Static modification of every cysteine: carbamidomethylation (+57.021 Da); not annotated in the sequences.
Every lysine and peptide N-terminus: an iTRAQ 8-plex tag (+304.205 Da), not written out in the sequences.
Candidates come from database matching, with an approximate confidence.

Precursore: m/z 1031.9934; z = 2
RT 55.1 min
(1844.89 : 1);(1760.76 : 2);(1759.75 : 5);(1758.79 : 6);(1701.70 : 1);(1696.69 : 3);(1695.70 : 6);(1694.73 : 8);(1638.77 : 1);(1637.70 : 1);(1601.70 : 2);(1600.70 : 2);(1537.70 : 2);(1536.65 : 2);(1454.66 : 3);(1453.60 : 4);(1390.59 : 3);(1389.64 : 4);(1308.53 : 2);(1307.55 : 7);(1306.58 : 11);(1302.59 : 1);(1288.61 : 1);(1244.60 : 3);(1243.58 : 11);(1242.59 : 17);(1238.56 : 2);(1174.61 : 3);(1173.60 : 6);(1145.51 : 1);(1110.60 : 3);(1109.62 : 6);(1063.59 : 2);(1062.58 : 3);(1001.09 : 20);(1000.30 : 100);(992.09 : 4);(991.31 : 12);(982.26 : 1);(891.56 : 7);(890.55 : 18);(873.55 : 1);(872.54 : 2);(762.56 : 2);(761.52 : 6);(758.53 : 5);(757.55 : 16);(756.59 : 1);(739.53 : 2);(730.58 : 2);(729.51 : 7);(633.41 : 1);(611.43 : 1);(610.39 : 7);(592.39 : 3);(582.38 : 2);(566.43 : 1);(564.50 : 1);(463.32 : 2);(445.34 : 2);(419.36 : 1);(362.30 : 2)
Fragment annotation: 633.41 y6, 761.52 y8 +GA, 890.55 y9 +E, 1062.58 y11 +GD, 1306.58 y13 +PM(+15.99), 1453.60 y14 +F, 362.30 b1 +G, 463.32 b2 +T, 610.39 b3 +F, 757.55 b4 +F, 1173.60 b8, 1302.59 b9 +E, 872.54 y9-18, 445.34 b2-18, 592.39 b3-18, 582.38 a3, 729.51 a4, 611.43 b3 iso1, 758.53 b4 iso1, 762.56 y8 iso1, 891.56 y9 iso1, 1063.59 y11 iso1, 1174.61 b8 iso1, 1307.55 y13 iso1, 1454.66 y14 iso1
Suggested sequence: GTFFPM(+15.99)GDEGASSQVGR, 0.99
Matched intensity: 34%; Protein match: Protein deacetylase HDAC6 (Hdac6, A0A8I6GM68); Residues: 707-723; Order not fixed by the main ion series: P5-M6, G7-D8, G10-A11, S12-R17

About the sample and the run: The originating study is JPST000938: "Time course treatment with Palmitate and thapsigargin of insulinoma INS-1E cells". The biological source of the sample is Rattus rattus. Conditions of this sample: material: INS-1E insulinoma cells; strain: INS-1E. The sample was digested using trypsin. The instrument was LTQ Orbitrap Velos, and the fragmentation method was CID. Fragment tolerance: 0.5 m/z.